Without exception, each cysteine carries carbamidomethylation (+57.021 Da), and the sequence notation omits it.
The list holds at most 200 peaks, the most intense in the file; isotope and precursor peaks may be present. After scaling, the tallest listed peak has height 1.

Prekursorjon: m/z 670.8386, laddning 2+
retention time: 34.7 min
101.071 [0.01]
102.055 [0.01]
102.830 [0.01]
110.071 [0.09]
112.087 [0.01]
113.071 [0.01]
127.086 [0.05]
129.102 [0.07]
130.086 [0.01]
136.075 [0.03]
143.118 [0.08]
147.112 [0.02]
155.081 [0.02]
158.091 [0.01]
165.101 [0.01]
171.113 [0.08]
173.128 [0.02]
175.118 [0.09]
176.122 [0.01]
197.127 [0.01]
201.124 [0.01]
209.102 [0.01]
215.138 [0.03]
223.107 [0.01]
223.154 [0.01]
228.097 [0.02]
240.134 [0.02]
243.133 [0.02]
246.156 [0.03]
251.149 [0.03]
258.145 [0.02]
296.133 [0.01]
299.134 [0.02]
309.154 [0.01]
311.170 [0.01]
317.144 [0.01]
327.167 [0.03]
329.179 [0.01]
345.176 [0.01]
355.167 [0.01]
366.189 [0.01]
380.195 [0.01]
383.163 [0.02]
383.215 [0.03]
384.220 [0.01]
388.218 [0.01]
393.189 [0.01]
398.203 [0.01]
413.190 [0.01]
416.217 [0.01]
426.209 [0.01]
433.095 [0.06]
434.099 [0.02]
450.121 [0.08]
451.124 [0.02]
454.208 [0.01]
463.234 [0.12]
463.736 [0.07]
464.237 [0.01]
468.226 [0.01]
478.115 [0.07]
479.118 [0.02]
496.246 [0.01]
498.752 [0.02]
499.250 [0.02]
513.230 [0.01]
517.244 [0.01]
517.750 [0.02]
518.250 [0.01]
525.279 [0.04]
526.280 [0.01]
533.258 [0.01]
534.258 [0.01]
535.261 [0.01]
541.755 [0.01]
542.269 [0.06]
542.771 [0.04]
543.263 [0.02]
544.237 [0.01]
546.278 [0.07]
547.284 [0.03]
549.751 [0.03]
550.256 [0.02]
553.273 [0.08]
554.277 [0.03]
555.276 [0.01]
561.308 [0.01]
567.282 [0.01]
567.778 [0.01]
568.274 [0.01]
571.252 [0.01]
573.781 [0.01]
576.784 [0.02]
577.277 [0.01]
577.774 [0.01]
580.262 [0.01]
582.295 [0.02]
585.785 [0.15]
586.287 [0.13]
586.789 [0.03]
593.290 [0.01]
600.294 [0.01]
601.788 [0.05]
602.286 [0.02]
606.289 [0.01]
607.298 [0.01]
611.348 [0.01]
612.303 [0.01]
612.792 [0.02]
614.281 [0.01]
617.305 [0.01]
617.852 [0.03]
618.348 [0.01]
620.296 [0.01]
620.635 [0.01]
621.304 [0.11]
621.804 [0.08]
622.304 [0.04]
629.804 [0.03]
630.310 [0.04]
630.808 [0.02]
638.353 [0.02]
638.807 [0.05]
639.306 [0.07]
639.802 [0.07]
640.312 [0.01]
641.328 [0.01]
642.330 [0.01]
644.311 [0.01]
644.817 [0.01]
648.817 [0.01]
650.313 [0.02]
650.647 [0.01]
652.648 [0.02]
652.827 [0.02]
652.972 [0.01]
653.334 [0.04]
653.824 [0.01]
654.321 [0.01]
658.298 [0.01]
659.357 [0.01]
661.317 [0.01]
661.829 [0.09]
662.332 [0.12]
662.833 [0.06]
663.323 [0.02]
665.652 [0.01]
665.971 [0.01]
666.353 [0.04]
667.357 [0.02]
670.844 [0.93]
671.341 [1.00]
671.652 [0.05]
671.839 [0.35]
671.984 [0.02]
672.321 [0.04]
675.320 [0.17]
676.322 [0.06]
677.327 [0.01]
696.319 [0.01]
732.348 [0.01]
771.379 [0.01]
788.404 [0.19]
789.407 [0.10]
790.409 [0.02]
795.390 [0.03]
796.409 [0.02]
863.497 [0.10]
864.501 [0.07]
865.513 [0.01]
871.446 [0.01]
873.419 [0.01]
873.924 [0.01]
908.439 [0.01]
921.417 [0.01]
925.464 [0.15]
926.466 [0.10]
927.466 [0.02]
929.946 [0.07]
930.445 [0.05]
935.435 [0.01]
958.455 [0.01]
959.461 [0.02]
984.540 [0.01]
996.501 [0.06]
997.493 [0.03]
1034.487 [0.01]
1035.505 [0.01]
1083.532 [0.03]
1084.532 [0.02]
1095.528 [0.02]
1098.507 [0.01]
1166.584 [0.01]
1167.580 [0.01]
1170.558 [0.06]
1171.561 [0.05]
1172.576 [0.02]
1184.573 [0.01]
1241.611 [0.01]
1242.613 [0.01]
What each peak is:
y_1 +R 175.12
y_2 +A 246.16
y_3 +H 383.22
y_4 +Y 546.28
y_5 +E 675.32
y_6 +I 788.40
y_7 +H 925.46
y_7^2 463.23
y_8 +A 996.50
y_8^2 498.75
y_9 +S 1083.53
y_9^2 542.27
y_10 +S 1170.56
y_10^2 585.79
y_11 +A 1241.61
y_11^2 621.30
b_2 +VA 171.11
b_3 +S 258.15
b_4 +S 345.18
b_5 +A 416.22
b_6 +H 553.27
b_7 +I 666.35
b_8^2 +E 398.20
b_9 +Y 958.46
b_10 +H 1095.53
y_1-NH3 158.09
y_3-NH3 366.19
y_5-NH3 658.30
y_6-NH3 771.38
y_7-NH3 908.44
y_10-H2O^2 576.78
y_10-NH3^2 577.28
y_11-H2O^2 612.30
y_11-NH3^2 612.79
b_3-H2O 240.13
b_4-H2O 327.17
b_6-H2O 535.26
a_2 143.12
a_5 388.22
a_6 525.28
precursor-H2O^2 661.83
precursor-NH3^2 662.33
AH internal 209.10
IE-CO internal 215.14
HI-CO internal 223.15
IE internal 243.13
HI internal 251.15
SAH internal 296.13
ASSA internal 317.14
HIE internal 380.20
Imm-E 102.06
Imm-H 110.07
Imm-R-NH3 112.09
Imm-Y 136.08
y_1 iso1 176.12
y_3 iso1 384.22
y_7^2 iso1 463.74
y_7^2 iso2 464.24
y_8^2 iso1 499.25
a_6 iso1 526.28
y_9^2 iso1 542.77
y_4 iso1 547.28
b_6 iso1 554.28
b_6 iso2 555.28
y_10^2 iso1 586.29
y_10^2 iso2 586.79
y_11^2 iso1 621.80
y_11^2 iso2 622.30
precursor-NH3^2 iso1 662.83
b_7 iso1 667.36
y_5 iso1 676.32
y_5 iso2 677.33
y_6 iso1 789.41
y_6 iso2 790.41
y_7 iso1 926.47
y_7 iso2 927.47
y_9 iso1 1084.53
y_10 iso1 1171.56
y_11 iso1 1242.61
Candidate peptides:
1) VASSAHIEYHAR: secure, 99%
Modifications: none
Elemental formula: C58H89N19O18
Calculated monoisotopic mass: 1339.6633 Da
Error: -0.5 ppm
Matched intensity: 43%
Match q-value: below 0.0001
Observed mass: 1339.663 Da
Order not shown by the fragments: none

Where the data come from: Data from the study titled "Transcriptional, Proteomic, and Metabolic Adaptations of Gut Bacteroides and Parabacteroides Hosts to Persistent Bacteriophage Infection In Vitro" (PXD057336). The enzyme used for digestion was trypsin. How were the spectra acquired? On Orbitrap Exploris 480, using HCD.